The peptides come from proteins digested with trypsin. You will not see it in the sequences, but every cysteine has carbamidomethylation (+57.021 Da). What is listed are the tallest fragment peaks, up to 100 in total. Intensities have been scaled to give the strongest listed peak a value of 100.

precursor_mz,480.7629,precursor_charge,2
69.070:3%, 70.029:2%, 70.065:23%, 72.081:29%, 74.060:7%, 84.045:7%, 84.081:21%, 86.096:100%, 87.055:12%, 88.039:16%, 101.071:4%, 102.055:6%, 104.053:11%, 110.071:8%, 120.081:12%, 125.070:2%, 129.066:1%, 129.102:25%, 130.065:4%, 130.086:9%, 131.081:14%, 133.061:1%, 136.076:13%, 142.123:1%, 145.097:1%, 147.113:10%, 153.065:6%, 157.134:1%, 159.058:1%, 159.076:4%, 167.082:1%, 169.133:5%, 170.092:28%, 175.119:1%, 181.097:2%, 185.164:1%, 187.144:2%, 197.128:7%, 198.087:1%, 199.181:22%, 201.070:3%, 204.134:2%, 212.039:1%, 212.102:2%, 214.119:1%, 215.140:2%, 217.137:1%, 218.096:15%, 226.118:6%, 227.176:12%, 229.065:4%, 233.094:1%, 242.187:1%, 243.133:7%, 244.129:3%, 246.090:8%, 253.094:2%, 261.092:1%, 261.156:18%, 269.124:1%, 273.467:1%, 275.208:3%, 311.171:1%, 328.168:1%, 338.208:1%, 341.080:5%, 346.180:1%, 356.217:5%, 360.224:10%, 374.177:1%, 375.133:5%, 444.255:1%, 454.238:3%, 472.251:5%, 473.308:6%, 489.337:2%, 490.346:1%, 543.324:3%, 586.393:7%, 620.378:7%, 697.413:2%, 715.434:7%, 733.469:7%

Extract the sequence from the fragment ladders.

Charge 2+ and m/z 480.7629 put the neutral mass of the precursor at 959.511 Da.

y series, C-terminal end first, starting from the mass of water plus a proton (19.018):
y1 147.113: +128.095 = K
y2 261.156: +114.043 = N
y3 360.224: +99.068 = V
y4 473.308: +113.084 = L/I
y5 586.393: +113.085 = L/I
y6 715.434: +129.041 = E
The last y ion falls 245.08 short of MH+, which corresponds to a gap consistent with M + N

b series, N-terminal residue first, counted from a proton (1.007):
b2 246.090: +245.083 = a gap consistent with M + N
b3 375.133: +129.043 = E

These singly charged ions give only part of the sequence: <245.083>ELLVNK. L stands for leucine or isoleucine, which have the same mass.

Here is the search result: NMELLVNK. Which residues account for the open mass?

245.083 Da is NM, whose residues add up to 245.083.
Total: 959.511 Da calculated, 959.511 Da from the precursor.

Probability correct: 0.99
Labelled peaks:
y1 147.113
y2 261.156
y3 360.224
y4 473.308
y5 586.393
y6 715.434
b2 246.090
b3 375.133
y1-H2O 129.102
y1-NH3 130.086
y2-NH3 244.129
b2-NH3 229.065
a1 87.055
a2 218.096
prec-NH3(2+) 472.251
int LL-CO 199.181
int VN 214.119
int EL-CO 215.140
int LL 227.176
int ME-CO 233.094
int EL 243.133
int ME 261.092
int ELL-H2O 338.208
int ELL 356.217
int MEL 374.177
Imm-V 72.081
Imm-E-H2O 84.045
Imm-K-NH3 84.081
Imm-L/I 86.096
Imm-E 102.055
Imm-M 104.053